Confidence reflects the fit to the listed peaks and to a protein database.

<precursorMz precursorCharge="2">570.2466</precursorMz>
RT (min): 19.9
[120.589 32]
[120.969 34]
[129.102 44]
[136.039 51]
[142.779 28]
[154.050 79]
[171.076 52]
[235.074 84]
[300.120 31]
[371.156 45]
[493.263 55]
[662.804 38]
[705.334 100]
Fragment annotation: y5 = 493.26 | y7 +PD = 705.33 | b2 +SM[Oxidation] = 235.07 | y1-H2O = 129.10 | b2-CH4SO = 171.08 | b3-CH4SO = 300.12 | b4-CH4SO = 371.16
Matches:
1) SM[Oxidation]EAPDSASTK, probability 0.70

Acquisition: The sample: material: conidial surface peptides (trypsin shaving); medium: potato dextrose agar. Proteins were cut into peptides with trypsin. For these measurements the instrument was Q Exactive HF.